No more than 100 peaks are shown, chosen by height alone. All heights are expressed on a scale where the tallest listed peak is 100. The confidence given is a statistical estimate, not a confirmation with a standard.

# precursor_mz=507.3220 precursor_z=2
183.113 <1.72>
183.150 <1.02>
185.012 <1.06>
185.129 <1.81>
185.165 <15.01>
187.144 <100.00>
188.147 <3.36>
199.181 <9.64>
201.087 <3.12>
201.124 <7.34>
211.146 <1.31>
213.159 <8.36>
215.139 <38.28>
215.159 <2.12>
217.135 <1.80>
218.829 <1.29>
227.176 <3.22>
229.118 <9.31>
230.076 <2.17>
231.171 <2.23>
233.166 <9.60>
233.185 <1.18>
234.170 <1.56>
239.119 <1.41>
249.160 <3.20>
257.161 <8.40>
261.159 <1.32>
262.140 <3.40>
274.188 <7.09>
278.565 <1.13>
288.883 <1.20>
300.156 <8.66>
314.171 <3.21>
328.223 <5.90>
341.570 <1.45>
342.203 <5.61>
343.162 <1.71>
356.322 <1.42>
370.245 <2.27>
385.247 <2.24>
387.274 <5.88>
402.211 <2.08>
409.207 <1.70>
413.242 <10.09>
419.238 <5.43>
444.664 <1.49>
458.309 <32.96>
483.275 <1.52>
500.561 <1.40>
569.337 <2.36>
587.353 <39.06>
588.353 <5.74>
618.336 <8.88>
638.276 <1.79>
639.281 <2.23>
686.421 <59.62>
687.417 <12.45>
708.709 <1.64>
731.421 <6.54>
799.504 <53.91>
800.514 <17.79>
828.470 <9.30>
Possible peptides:
1) TLIVEAIVR [99%]
Molecular formula: C46H84N12O13 | Theoretical neutral mass: 1012.6281 Da | Error: +1.3 ppm | Bonds covered: 6 of 8 | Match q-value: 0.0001 | Residues the ladder does not order: T1-L2, V8-R9
Assignments:
185.13  int. AI
185.17  int. IV-CO
187.14  a2
188.15  a2 13C
199.18  int. LI-CO
201.09  int. EA
201.12  int. VE-CO
213.16  int. IV
215.14  b2
227.18  int. LI
229.12  int. VE
257.16  y2-NH3
274.19  y2
300.16  int. VEA
314.17  int. EAI
328.22  b3
342.20  int. IVE
370.25  y3-NH3
387.27  y3
413.24  int. IVEA
458.31  y4
569.34  y5-H2O
587.35  y5
588.35  y5 13C
686.42  y6
799.50  y7
800.51  y7 13C

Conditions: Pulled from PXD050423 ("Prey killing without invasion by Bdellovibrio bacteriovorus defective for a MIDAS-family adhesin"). Cleaved with trypsin. Fragmentation was carried out by HCD, with Q Exactive as the instrument.